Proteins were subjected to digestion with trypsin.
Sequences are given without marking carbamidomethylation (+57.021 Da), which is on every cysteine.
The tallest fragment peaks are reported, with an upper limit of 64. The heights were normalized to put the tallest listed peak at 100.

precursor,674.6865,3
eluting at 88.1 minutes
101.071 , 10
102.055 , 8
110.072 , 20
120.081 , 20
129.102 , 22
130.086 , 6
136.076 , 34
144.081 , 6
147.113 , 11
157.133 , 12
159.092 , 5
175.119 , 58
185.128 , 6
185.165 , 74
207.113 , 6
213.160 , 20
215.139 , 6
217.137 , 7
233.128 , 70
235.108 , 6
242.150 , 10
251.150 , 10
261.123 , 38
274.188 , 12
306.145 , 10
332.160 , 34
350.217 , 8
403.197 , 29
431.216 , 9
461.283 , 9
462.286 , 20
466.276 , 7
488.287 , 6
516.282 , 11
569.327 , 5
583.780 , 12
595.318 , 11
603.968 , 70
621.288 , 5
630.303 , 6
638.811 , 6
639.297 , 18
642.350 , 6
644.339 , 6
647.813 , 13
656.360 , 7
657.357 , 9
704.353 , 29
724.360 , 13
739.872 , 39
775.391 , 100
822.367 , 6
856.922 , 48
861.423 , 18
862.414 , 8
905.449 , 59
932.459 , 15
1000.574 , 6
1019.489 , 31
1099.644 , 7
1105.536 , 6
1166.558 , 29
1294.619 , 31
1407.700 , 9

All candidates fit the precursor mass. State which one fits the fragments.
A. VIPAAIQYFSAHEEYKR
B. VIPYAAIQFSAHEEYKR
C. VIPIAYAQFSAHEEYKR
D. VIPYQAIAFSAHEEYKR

Chosen: B (VIPYAAIQFSAHEEYKR).

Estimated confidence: very strong, 99%
Peak identities: 101.071 = imm Q; 102.055 = imm E; 110.072 = imm H; 120.081 = imm F; 136.076 = imm Y; 157.133 = int AI-CO; 175.119 = y1+; 185.128 = int AI; 185.165 = a2+; 207.113 = int YA-CO; 213.160 = b2+; 233.128 = int PY-CO; 235.108 = int YA; 242.150 = int IQ; 261.123 = int PY; 306.145 = int YAA; 332.160 = int PYA; 403.197 = int PYAA; 431.216 = y6++; 466.276 = y3+; 516.282 = int PYAAI; 583.780 = y9++; 595.318 = y4+; 603.968 = y15+++; 638.811 = y10-H2O++; 639.297 = y10-NH3++; 644.339 = int PYAAIQ; 647.813 = y10++; 704.353 = y11++; 724.360 = y5+; 739.872 = y12++; 775.391 = y13++; 856.922 = y14++; 861.423 = y6+; 905.449 = y15++; 932.459 = y7+; 1019.489 = y8+; 1166.558 = y9+; 1294.619 = y10+; 1407.700 = y11+